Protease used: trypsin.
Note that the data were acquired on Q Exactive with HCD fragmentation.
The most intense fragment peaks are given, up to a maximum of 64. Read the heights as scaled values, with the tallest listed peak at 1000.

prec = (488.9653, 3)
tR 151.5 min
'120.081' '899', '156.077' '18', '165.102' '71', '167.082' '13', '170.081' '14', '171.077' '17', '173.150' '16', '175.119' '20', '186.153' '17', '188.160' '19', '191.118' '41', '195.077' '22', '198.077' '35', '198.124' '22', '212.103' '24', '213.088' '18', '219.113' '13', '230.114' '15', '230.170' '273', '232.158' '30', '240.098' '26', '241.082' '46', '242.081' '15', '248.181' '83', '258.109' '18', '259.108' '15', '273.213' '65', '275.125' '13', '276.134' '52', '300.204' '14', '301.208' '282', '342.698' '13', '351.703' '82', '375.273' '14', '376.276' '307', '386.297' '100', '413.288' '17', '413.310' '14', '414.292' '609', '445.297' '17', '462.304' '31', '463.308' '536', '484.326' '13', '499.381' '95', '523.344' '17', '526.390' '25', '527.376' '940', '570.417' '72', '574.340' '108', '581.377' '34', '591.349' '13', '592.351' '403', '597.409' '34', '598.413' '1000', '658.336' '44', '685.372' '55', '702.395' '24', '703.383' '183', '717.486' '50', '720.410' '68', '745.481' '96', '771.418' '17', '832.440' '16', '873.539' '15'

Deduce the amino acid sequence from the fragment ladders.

Taking the precursor at m/z 488.9653 with its charge of 3+, we get a neutral mass of 1463.874 Da.

With water plus a proton (19.018) as the starting point, the y ladder from the C-terminus reads:
y1 376.276: +357.258 = K(+229.16)
y2 463.308: +87.032 = S
y3 592.351: +129.043 = E
y4 720.410: +128.059 = Q
MH+ - last y ion: 744.47 = a gap that this step does not resolve

The b ions, taken from the N-terminus, build up from a proton (1.007):
b1 301.208: +300.201 = A with the terminal +229.16
b2 414.292: +113.084 = L/I
b3 527.376: +113.084 = L/I
b4 598.413: +71.037 = A
b5 745.481: +147.068 = F
b6 873.539: +128.058 = Q
How far from the last b ion to MH+ minus water? 573.33 = a gap that this step does not resolve

The spectrum is assigned to (+229.16)-ALLAFQESK(+229.16), calculated mass 1463.875 Da. The mass differences alone cannot distinguish L from I.

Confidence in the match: confident
Peak annotations: immonium F (120.081), AF-CO internal (191.118), AF internal (219.113), QE-CO internal (230.114), intact tag (230.170), y2 2+ (232.158), QE-H2O internal (240.098), QE internal (258.109), a1 (273.213), FQ internal (276.134), b1 (301.208), y4-H2O 2+ (351.703), y1 (376.276), a2 (386.297), b2 (414.292), y2-H2O (445.297), y2 (463.308), a3 (499.381), b3 (527.376), a4 (570.417), y3-H2O (574.340), y3 (592.351), b4 (598.413), y4-H2O (702.395), y4-NH3 (703.383), a5 (717.486), y4 (720.410), b5 (745.481), b6 (873.539)